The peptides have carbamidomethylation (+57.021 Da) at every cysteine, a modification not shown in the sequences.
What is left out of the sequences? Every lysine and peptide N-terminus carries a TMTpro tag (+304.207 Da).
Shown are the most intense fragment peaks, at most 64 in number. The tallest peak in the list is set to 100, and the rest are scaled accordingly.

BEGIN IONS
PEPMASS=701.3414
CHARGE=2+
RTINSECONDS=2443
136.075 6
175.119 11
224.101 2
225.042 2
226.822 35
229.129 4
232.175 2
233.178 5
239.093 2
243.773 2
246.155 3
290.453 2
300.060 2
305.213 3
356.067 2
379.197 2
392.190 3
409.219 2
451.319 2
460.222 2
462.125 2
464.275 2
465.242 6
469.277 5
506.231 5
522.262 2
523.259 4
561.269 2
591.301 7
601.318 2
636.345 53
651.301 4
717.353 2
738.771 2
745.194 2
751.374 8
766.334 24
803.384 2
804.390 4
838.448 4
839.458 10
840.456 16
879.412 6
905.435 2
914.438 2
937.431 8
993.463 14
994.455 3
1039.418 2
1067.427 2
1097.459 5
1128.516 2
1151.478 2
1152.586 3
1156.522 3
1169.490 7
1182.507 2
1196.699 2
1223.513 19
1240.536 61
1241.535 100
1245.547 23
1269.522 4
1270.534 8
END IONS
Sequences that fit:
1. CGEDLNYAR (0.99)
Theoretical neutral mass: 1400.6679 Da; Error: +0.2 ppm; Matched intensity: 32%; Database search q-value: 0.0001; Measured neutral mass: 1400.668 Da; Stretches of unproven order: none
Fragment assignments:
  636.345 y5
  766.334 b4
  993.463 b6
  175.119 y1
  751.374 y6
  937.431 y8
  136.075 immonium Y
  879.412 b5
  465.242 b1
  506.231 y4-NH3
  523.259 y4
  651.301 b3
  229.129 y2-NH3
  246.155 y2
  392.190 y3-NH3
  305.213 intact tag
  1156.522 b7
  409.219 y3
  460.222 y8-H2O²⁺
  522.262 b2

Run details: Peptides were produced with trypsin as the protease. Analysis was carried out on Orbitrap Fusion Lumos.